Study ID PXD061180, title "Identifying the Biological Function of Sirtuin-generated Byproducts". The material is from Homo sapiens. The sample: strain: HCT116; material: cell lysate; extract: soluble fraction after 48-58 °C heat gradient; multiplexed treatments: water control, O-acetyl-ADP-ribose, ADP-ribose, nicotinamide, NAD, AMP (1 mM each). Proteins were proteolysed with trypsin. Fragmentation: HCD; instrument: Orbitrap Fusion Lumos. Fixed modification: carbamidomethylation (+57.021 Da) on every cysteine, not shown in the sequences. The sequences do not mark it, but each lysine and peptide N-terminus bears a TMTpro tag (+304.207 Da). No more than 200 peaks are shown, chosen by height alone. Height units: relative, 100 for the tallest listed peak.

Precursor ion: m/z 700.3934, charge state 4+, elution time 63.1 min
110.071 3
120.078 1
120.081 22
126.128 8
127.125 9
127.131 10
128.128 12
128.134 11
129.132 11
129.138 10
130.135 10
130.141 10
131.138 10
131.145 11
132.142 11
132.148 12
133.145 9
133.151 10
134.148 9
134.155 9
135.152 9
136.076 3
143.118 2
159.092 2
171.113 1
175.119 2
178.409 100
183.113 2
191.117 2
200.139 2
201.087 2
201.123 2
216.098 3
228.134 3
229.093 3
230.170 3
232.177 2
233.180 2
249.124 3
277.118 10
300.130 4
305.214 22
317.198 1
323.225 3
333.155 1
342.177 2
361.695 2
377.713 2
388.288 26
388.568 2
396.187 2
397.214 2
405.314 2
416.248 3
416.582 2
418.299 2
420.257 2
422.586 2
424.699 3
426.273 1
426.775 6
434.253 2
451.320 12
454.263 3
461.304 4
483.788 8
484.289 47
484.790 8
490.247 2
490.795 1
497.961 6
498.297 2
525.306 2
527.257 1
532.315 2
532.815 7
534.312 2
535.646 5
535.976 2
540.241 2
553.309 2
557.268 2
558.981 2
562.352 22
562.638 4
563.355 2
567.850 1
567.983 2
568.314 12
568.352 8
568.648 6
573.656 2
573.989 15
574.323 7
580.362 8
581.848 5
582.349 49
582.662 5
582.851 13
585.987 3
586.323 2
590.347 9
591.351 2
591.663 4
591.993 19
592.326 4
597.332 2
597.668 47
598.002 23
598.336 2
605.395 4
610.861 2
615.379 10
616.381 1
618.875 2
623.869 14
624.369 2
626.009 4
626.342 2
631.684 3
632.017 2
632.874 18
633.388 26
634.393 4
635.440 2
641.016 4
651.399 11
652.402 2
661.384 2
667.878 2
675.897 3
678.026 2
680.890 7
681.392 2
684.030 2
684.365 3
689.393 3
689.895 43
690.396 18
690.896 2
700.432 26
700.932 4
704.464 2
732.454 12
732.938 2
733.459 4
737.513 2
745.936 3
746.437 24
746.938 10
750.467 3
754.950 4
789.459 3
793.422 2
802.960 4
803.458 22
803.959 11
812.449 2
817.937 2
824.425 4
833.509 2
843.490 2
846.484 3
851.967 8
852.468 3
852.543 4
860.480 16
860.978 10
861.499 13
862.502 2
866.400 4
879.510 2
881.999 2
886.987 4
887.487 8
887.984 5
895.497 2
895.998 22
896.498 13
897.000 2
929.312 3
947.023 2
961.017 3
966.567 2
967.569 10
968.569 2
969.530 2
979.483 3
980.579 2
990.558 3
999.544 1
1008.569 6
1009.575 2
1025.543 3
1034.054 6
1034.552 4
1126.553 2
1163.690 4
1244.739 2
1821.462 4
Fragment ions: no ion series assigned
Putative peptide: unassigned
Neutral mass: 2797.544 Da